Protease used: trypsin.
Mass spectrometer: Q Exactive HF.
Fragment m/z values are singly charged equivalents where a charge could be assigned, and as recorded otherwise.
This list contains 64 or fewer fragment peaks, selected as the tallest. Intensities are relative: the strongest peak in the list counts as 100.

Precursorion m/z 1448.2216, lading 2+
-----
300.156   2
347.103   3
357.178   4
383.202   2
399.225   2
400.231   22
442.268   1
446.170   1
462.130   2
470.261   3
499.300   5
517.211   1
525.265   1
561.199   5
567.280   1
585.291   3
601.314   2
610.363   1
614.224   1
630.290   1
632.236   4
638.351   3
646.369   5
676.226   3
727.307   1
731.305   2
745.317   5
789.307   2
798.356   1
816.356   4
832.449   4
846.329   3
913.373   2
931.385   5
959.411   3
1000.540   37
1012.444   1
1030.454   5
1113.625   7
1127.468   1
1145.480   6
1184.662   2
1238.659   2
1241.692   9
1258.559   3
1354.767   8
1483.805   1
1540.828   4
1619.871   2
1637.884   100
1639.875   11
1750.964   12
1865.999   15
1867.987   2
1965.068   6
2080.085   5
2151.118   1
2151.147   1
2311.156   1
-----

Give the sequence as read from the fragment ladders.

The precursor is at m/z 1448.2216, its charge is 2+, and its neutral mass is 2894.429 Da.

y-ion ladder, read starting at the C-terminus, from H2O plus a proton (19.018):
y(n) 400.231: +381.213 = a gap, not read here
y(n) 499.300: +99.069 = V
y(n) 646.369: +147.069 = F
y(n) 832.449: +186.080 = W
y(n) 1000.540: +168.091 = maybe A + P; order not shown
y(n) 1113.625: +113.085 = L/I
y(n) 1184.662: +71.037 = A
y(n) 1241.692: +57.030 = G
y(n) 1354.767: +113.075 = L/I
y(n) 1483.805: +129.038 = E
y(n) 1540.828: +57.023 = G
y(n) 1637.884: +97.056 = P
y(n) 1750.964: +113.080 = L/I
y(n) 1865.999: +115.035 = D
y(n) 1965.068: +99.069 = V
y(n) 2080.085: +115.017 = D
y(n) 2151.118: +71.033 = A
y(n) 2311.156: +160.038 = C(+57.02)
MH+ minus the last y ion: 584.28 = a gap, not read here

The b ladder begins at 1.007 (a proton) and is read from the N-terminus:
b(n) 300.156: +299.149 = maybe L/I + W; order not shown
b(n) 357.178: +57.022 = G
b(n) 470.261: +113.083 = L/I
b(n) 585.291: +115.030 = D
b(n) 745.317: +160.026 = C(+57.02)
b(n) 816.356: +71.039 = A
b(n) 931.385: +115.029 = D
b(n) 1030.454: +99.069 = V
b(n) 1145.480: +115.026 = D
b(n) 1258.559: +113.079 = L/I

These steps get as far as [299.149 Da]GLDC(+57.02)ADVDLPGELGAL[168.091 Da]WFV[381.213 Da], leaving the gaps open. I and L are not distinguished.

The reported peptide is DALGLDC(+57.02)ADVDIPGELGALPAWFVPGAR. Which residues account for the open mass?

Gap 299.149 -> DAL (299.148)
Gap 168.091 -> PA (168.090)
Gap 381.213 -> PGAR (381.212)
The peptide's calculated mass is 2894.427 Da.

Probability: 99%
Fragment matches: 1637.884 is y16 | 1000.540 is y9 | 400.231 is y4 | 1865.999 is y18 | 1750.964 is y17 | 1241.692 is y12 | 1354.767 is y13 | 1113.625 is y10 | 1145.480 is b11 | 1965.068 is y19 | 2080.085 is y20 | 931.385 is b9 | 646.369 is y6 | 499.300 is y5 | 745.317 is b7 | 1030.454 is b10 | 357.178 is b4 | 1540.828 is y15 | 816.356 is b8 | 832.449 is y7 | 470.261 is b5 | 1258.559 is b12 | 585.291 is b6 | 347.103 is internal DC(+57.02)A | 462.130 is internal DC(+57.02)AD | 383.202 is y4-NH3 | 1184.662 is y11 | 300.156 is b3 | 913.373 is b9-H2O | 399.225 is internal LGLD | 601.314 is internal PAWFV | 1619.871 is y16-H2O | 1127.468 is b11-H2O | 567.280 is b6-H2O | 1012.444 is b10-H2O | 727.307 is b7-H2O | 442.268 is a5 | 525.265 is internal PGELGA | 446.170 is internal GLDC(+57.02) | 2151.118 is y21 | 1483.805 is y14 | 2311.156 is y22